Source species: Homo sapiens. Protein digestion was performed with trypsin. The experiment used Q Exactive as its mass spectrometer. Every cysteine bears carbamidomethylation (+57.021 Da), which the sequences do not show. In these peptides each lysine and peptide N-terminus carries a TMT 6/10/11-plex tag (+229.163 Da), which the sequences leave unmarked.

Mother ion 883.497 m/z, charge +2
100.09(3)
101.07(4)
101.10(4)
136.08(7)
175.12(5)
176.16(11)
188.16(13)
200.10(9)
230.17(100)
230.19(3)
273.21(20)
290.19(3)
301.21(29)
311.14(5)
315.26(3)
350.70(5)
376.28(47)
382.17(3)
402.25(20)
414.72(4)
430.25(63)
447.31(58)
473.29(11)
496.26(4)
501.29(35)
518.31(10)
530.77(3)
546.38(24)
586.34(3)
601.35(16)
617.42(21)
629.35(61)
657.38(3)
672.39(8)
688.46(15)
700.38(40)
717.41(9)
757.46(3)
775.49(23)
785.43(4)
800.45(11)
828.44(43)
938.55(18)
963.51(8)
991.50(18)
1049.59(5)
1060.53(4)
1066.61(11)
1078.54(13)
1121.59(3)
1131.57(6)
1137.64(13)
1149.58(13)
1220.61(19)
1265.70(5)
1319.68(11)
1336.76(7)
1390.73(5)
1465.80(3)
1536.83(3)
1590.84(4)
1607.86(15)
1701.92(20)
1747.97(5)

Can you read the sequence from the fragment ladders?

Charge 2+ and m/z 883.497 put the neutral mass of the precursor at 1764.979 Da.

y ladder from the C-terminus, baseline water + proton = 19.018:
y1 376.28: +357.26 = K(+229.16)
y2 447.31: +71.03 = A
y3 546.38: +99.07 = V
y4 617.42: +71.04 = A
y5 688.46: +71.04 = A
y6 775.49: +87.03 = S
y7 938.55: +163.06 = Y
y8 1066.61: +128.06 = Q
y9 1137.64: +71.03 = A
y10 1265.70: +128.06 = Q
Taking the last y ion from MH+ leaves 500.29 = possibly D + R, after taking off the terminal +229.16

b series read N-terminus first; origin at a proton (1.007):
b1 301.21: +300.20 = A with the terminal +229.16
b2 430.25: +129.04 = E
b3 501.29: +71.04 = A
b4 629.35: +128.06 = Q
b5 700.38: +71.03 = A
b6 828.44: +128.06 = Q
b7 991.50: +163.06 = Y
b8 1078.54: +87.04 = S
b9 1149.58: +71.04 = A
b10 1220.61: +71.03 = A
b11 1319.68: +99.07 = V
b12 1390.73: +71.05 = A
MH+ less water exceeds the last b ion by 357.25, corresponding to K(+229.16)

The match is AEAQAQYSAAVAK (calculated mass 1764.978 Da).

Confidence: very strong, 99%
Labelled peaks:
101.07 → Imm-Q
136.08 → Imm-Y
200.10 → internal AQ
230.17 → whole tag
273.21 → a1
301.21 → b1
376.28 → y1
402.25 → a2
430.25 → b2
447.31 → y2
473.29 → a3
501.29 → b3
546.38 → y3
601.35 → a4
617.42 → y4
629.35 → b4
672.39 → a5
688.46 → y5
700.38 → b5
775.49 → y6
800.45 → a6
828.44 → b6
938.55 → y7
963.51 → a7
991.50 → b7
1049.59 → y8-NH3
1060.53 → b8-H2O
1066.61 → y8
1078.54 → b8
1121.59 → a9
1131.57 → b9-H2O
1137.64 → y9
1149.58 → b9
1220.61 → b10
1265.70 → y10
1319.68 → b11
1390.73 → b12